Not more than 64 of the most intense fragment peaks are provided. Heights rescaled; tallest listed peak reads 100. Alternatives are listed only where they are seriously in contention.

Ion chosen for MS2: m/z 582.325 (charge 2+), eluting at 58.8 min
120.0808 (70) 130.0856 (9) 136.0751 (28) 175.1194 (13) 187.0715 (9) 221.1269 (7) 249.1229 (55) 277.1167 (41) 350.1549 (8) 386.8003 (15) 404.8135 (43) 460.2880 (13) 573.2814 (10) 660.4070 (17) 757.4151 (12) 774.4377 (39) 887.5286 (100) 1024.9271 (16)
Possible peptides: {"FELNSIVVSR": "99%"}
Modified residues: none; Theoretical neutral mass: 1162.6346 Da; Share of listed intensity explained: 71%; Bond coverage: 5 of 9; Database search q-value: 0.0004; Source protein: UTP-monosaccharide-1-phosphate uridylyltransferase (GSPATT00032995001, A0BX75); Position in protein: 275-284; Species: Paramecium tetraurelia; Precursor neutral mass: 1162.635 Da; Residues whose order the peaks leave open: F1-E2, S5-I6, V7-S9
Fragment matches:
120.0808 (70) [imm. F] 130.0856 (9) [?] 136.0751 (28) [?] 175.1194 (13) [y_1] 187.0715 (9) [?] 221.1269 (7) [?] 249.1229 (55) [a_2] 277.1167 (41) [b_2] 350.1549 (8) [?] 386.8003 (15) [?] 404.8135 (43) [?] 460.2880 (13) [y_4] 573.2814 (10) [?] 660.4070 (17) [y_6] 757.4151 (12) [y_7-17] 774.4377 (39) [y_7] 887.5286 (100) [y_8] 1024.9271 (16) [?]

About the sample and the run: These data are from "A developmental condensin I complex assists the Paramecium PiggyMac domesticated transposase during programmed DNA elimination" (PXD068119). Organism: Paramecium tetraurelia. The digest was prepared with trypsin. MS used: timsTOF Pro 2.